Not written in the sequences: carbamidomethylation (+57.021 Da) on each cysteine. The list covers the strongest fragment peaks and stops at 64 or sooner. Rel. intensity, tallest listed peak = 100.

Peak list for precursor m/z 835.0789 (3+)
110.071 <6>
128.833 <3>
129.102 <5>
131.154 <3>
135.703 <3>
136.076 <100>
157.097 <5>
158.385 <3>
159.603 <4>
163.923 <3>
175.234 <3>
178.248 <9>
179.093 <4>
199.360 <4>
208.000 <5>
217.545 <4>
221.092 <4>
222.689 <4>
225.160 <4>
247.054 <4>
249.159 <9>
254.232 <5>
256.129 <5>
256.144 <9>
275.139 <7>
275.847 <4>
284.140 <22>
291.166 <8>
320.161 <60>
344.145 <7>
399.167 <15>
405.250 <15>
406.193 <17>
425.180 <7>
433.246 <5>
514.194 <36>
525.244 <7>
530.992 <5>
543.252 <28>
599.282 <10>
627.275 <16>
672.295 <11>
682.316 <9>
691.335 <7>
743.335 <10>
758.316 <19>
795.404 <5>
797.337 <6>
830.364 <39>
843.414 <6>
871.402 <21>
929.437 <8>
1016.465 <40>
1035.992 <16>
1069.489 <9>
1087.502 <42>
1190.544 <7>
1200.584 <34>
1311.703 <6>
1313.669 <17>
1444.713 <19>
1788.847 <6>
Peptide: VGYLPWDDIMLLASVSAEHN(+0.98)GSK
Probability: 0.99
Precursor mass error: +1.9 ppm | Share of listed intensity explained: 79% | Bonds covered: 15 of 22 | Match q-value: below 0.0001 | Order taken from the database: V1-G2, P5-I9, G21-K23
Fragment matches: Imm-H (110.07), a2 (129.10), Imm-Y (136.08), b2 (157.10), int(GY) (221.09), int(PW-CO) (256.14), int(PW) (284.14), y3 (291.17), b3 (320.16), int(DDI) (344.15), int(PWD) (399.17), a4 (405.25), y4 (406.19), int(SAEH) (425.18), b4 (433.25), int(PWDD) (514.19), y5-H2O (525.24), y5 (543.25), int(PWDDI) (627.28), y6 (672.30), y7 (743.34), int(PWDDIM) (758.32), y8 (830.36), y9 (929.44), y10 (1016.47), y19++ (1035.99), y11-H2O (1069.49), y11 (1087.50), b10 (1190.54), y12 (1200.58), y13 (1313.67), y14 (1444.71)

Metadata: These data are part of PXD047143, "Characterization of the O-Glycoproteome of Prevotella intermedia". Source species: Prevotella intermedia ATCC 25611 = DSM 20706. Conditions of this sample: strain: ATCC 25611. The protease here was trypsin. Run on Orbitrap Fusion Lumos.